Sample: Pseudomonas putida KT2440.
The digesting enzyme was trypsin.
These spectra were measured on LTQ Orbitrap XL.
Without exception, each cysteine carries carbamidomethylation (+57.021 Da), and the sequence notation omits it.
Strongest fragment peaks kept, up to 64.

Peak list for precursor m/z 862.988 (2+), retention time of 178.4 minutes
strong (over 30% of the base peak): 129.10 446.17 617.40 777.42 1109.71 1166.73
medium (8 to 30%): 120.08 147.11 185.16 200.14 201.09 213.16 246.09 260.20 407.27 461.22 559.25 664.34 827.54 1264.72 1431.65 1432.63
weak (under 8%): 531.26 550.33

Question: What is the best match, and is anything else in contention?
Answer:
1. AEMNIGPGKPLPLFLK | firm

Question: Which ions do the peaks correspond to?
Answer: 147.11 y1 | 260.20 y2 | 407.27 y3 | 617.40 y5 | 827.54 y7 | 1109.71 y10 | 1166.73 y11 | 201.09 b2 | 446.17 b4 | 559.25 b5 | 129.10 y1-H2O | 531.26 a5 | 246.09 internal MN | 120.08 Imm-F

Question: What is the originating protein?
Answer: Valine--tRNA ligase (valS, Q88P76), residues 809 to 824.